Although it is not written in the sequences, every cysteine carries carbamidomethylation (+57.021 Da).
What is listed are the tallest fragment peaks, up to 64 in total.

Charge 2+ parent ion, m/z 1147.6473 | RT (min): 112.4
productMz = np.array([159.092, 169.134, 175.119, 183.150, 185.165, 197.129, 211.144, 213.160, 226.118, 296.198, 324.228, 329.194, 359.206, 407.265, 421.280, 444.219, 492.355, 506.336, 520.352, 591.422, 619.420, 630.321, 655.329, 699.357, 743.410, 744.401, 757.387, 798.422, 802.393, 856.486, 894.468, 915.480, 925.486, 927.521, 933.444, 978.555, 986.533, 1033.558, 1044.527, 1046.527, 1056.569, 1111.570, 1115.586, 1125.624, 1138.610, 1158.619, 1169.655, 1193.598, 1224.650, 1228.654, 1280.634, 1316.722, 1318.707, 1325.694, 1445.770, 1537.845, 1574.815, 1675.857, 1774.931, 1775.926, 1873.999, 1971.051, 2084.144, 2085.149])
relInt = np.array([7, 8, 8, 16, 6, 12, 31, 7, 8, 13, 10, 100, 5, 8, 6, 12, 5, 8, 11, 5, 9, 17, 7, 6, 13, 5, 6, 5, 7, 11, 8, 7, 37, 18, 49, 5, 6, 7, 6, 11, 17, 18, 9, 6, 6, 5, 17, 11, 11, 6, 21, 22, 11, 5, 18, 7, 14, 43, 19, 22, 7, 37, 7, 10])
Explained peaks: {"y3": 329.194, "y15": 1675.857, "y18": 1971.051, "b2": 211.144, "y12": 1316.722, "y16 isotope": 1775.926, "y16": 1774.931, "y13": 1445.770, "y9": 927.521, "y6": 630.321, "y10": 1056.569, "y11": 1169.655, "a2": 183.150, "y14": 1574.815, "internal-PVV": 296.198, "y7": 743.410, "y4": 444.219, "internal-PV": 197.129, "y8": 856.486, "b5": 520.352, "y19 isotope": 2085.149, "b3": 324.228, "b6": 619.420, "internal-PV-CO": 169.134, "y1": 175.119, "internal-PLPVV": 506.336, "internal-PLPV": 407.265, "internal-PVVTEE": 655.329, "y19-H2O++": 1033.558, "y19": 2084.144, "y17": 1873.999, "b4": 421.280, "b10": 1125.624, "a6": 591.422, "a5": 492.355, "b9": 978.555}
First choice: LPLPVVTEEFIEALLSVDPGR (prob. 99%)
PTMs: none
Molecular formula: C106H172N24O32
Theoretical neutral mass: 2293.2569 Da
Error: +10.1 ppm
Explained intensity: 66%
Species: Homo sapiens

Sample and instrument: Source organism: Homo sapiens. Conditions of this sample: material: anti-Flag immunoprecipitate from whole-cell lysate; extract: Flag affinity pull-down, SDS-PAGE gel bands. Protease used: trypsin. MS2 spectra: HCD, acquired on Q Exactive HF.